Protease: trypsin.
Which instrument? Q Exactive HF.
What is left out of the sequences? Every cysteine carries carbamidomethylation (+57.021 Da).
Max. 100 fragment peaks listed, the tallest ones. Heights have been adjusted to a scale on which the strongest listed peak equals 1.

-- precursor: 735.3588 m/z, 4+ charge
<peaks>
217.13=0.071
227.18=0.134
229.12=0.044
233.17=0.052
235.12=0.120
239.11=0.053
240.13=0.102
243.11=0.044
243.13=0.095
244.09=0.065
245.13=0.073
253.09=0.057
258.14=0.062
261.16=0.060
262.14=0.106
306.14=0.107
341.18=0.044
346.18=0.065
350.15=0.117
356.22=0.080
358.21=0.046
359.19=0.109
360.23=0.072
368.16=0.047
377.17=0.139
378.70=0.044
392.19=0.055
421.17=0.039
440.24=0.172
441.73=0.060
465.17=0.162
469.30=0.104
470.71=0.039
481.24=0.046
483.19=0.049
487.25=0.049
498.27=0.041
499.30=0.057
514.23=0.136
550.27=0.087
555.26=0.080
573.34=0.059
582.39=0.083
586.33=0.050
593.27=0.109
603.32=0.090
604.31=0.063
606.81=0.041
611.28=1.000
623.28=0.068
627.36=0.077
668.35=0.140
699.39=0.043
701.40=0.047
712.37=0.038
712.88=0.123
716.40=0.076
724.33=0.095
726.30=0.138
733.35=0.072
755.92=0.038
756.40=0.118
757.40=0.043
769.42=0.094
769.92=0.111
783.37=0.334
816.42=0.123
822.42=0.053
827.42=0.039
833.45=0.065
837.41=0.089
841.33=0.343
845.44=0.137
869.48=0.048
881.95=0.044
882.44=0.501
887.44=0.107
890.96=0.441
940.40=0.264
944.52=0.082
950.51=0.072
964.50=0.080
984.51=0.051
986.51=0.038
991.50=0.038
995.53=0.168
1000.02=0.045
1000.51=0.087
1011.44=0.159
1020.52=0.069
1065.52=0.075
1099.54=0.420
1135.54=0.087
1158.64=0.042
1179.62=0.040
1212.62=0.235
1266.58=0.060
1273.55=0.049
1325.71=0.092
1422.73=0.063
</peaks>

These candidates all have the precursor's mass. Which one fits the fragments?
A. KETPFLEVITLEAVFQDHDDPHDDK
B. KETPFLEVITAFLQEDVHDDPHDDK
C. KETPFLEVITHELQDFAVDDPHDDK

Result: C, KETPFLEVITHELQDFAVDDPHDDK. Matched fragment ions of the b and y series: 15 for A, 15 for B and 25 for C.

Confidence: 0.99
Ions assigned: 217.13 internal PF-28, 229.12 internal EV, 233.17 internal FL-28, 235.12 internal PH, 239.11 internal TH, 240.13 b2-18, 243.13 internal LE, 244.09 internal QD, 245.13 internal PF, 253.09 internal HD, 258.14 b2, 261.16 internal FL, 262.14 y2, 306.14 y5^2+, 341.18 b3-18, 346.18 internal TPF, 350.15 internal DPH, 358.21 internal PFL, 359.19 b3, 368.16 internal THE, 377.17 y3, 421.17 y7^2+, 465.17 internal DDPH, 470.71 y8^2+, 481.24 internal ITHE, 487.25 internal PFLE, 514.23 y4, 593.27 y5-18, 603.32 b5, 611.28 y5, 712.88 b12^2+, 716.40 b6, 726.30 y6, 769.42 b13^2+, 769.92 b13^2+ iso1, 827.42 b7-18, 833.45 b14^2+, 841.33 y7, 845.44 b7, 881.95 b15-18^2+, 882.44 b15-17^2+, 890.96 b15^2+, 940.40 y8, 944.52 b8, 964.50 b16^2+, 991.50 b17-17^2+, 1000.02 b17^2+, 1000.51 b17^2+ iso1, 1011.44 y9, 1158.64 b10, 1273.55 y11